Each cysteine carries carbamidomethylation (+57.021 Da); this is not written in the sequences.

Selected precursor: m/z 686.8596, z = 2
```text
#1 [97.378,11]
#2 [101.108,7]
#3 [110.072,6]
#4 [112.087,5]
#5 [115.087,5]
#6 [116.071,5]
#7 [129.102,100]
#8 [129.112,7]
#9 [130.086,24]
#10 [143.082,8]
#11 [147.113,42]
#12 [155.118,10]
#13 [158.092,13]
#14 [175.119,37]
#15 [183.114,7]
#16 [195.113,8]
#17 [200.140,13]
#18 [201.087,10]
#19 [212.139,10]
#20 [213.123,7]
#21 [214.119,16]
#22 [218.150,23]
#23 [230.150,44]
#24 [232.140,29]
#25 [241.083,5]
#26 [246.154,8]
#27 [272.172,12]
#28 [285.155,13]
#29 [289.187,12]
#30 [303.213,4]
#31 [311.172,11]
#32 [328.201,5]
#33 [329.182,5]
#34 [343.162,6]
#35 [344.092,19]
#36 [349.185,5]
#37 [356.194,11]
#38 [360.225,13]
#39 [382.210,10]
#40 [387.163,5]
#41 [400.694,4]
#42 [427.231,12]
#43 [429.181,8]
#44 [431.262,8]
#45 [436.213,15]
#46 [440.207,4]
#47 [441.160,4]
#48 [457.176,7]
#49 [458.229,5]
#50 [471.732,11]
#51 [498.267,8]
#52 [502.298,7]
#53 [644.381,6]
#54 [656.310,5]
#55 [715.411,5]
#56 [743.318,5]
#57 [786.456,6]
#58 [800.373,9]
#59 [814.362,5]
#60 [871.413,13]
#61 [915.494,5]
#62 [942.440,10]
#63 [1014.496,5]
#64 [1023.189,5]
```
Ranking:
* KAEEEAAAAAAAAAK [99%]
Modifications: none | Calculated monoisotopic mass: 1371.6994 Da | Cleavages seen: 13 of 14 | Organism: Chlamydomonas reinhardtii | Precursor neutral mass: 1371.705 Da
Annotation: 147.113: y1, 218.150: y2, 289.187: y3, 360.225: y4, 431.262: y5, 502.298: y6, 644.381: y8, 715.411: y9, 786.456: y10, 915.494: y11, 200.140: b2, 329.182: b3, 458.229: b4, 800.373: b8, 400.694: b8^2+, 871.413: b9, 436.213: b9^2+, 471.732: b10^2+, 129.102: y1-H2O, 130.086: y1-NH3, 183.114: b2-NH3, 311.172: b3-H2O, 101.108: a1, 214.119: internal AAA, 285.155: internal AAAA, 343.162: internal EAAA

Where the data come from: Sample source (organism): Chlamydomonas reinhardtii. Enzyme used for proteolysis: trypsin. The instrument in this experiment was Q Exactive HF; ions were fragmented by HCD.